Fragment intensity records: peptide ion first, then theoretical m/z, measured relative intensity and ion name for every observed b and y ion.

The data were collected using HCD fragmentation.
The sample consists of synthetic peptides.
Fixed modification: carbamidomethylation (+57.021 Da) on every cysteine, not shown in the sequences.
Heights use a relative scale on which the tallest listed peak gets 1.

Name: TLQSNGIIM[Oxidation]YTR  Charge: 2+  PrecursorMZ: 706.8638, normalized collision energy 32
• m/z:175.1190 | int:0.190 | label:y1
• m/z:215.1390 | int:0.530 | label:b2
• m/z:276.1666 | int:0.180 | label:y2
• m/z:343.1976 | int:0.200 | label:b3
• m/z:430.2296 | int:0.060 | label:b4
• m/z:439.2299 | int:0.340 | label:y3
• m/z:586.2654 | int:0.580 | label:y4
• m/z:599.7979 | int:0.020 | label:y10²⁺
• m/z:601.2940 | int:0.050 | label:b6
• m/z:699.3494 | int:1.000 | label:y5
• m/z:714.3781 | int:0.010 | label:b7
• m/z:812.4335 | int:0.170 | label:y6
• m/z:869.4550 | int:0.550 | label:y7
• m/z:983.4979 | int:0.410 | label:y8
• m/z:1070.5299 | int:0.980 | label:y9
• m/z:1198.5885 | int:0.420 | label:y10

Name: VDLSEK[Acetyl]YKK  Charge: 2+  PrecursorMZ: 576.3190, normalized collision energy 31
• m/z:147.1128 | int:0.140 | label:y1
• m/z:215.1026 | int:0.440 | label:b2
• m/z:275.2078 | int:0.100 | label:y2
• m/z:328.1867 | int:0.070 | label:b3
• m/z:369.2133 | int:0.020 | label:y5²⁺
• m/z:412.7292 | int:0.140 | label:y6²⁺
• m/z:415.2187 | int:0.020 | label:b4
• m/z:438.2711 | int:0.130 | label:y3
• m/z:469.2713 | int:0.640 | label:y7²⁺
• m/z:526.7848 | int:0.470 | label:y8²⁺
• m/z:608.3766 | int:0.190 | label:y4
• m/z:714.3668 | int:0.020 | label:b6
• m/z:737.4192 | int:0.260 | label:y5
• m/z:824.4512 | int:1.000 | label:y6
• m/z:937.5353 | int:0.600 | label:y7
• m/z:1052.5623 | int:0.540 | label:y8

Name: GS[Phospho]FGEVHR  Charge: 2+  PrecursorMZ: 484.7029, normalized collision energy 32
• m/z:175.1190 | int:0.240 | label:y1
• m/z:299.1588 | int:0.030 | label:y5²⁺
• m/z:312.1779 | int:0.190 | label:y2
• m/z:372.6930 | int:0.040 | label:y6²⁺
• m/z:411.2463 | int:0.290 | label:y3
• m/z:540.2889 | int:0.160 | label:y4
• m/z:597.3104 | int:1.000 | label:y5
• m/z:744.3787 | int:0.040 | label:y6

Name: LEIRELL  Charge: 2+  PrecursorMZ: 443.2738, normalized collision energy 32
• m/z:132.1019 | int:0.120 | label:y1
• m/z:243.1339 | int:0.190 | label:b2
• m/z:245.1860 | int:0.010 | label:y2
• m/z:321.1845 | int:0.030 | label:b5²⁺
• m/z:512.3191 | int:0.100 | label:b4
• m/z:530.3297 | int:0.190 | label:y4
• m/z:641.3617 | int:0.230 | label:b5
• m/z:643.4138 | int:1.000 | label:y5
• m/z:754.4457 | int:0.230 | label:b6
• m/z:772.4564 | int:0.720 | label:y6

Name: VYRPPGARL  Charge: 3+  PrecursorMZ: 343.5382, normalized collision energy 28
• m/z:305.6872 | int:0.060 | label:y6²⁺
• m/z:383.7378 | int:0.160 | label:y7²⁺
• m/z:416.2616 | int:0.030 | label:y4
• m/z:419.2401 | int:0.020 | label:b3
• m/z:465.2694 | int:1.000 | label:y8²⁺
• m/z:513.3143 | int:0.040 | label:y5
• m/z:610.3671 | int:0.240 | label:y6

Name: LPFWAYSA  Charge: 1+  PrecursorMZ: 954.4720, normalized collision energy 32
• m/z:177.0870 | int:0.098 | label:y2
• m/z:211.1441 | int:0.745 | label:b2
• m/z:340.1503 | int:0.177 | label:y3
• m/z:358.2125 | int:1.000 | label:b3
• m/z:544.2918 | int:0.647 | label:b4
• m/z:597.2667 | int:0.078 | label:y5
• m/z:615.3289 | int:0.863 | label:b5
• m/z:778.3923 | int:0.196 | label:b6
• m/z:841.3879 | int:0.137 | label:y7
• m/z:865.4243 | int:0.059 | label:b7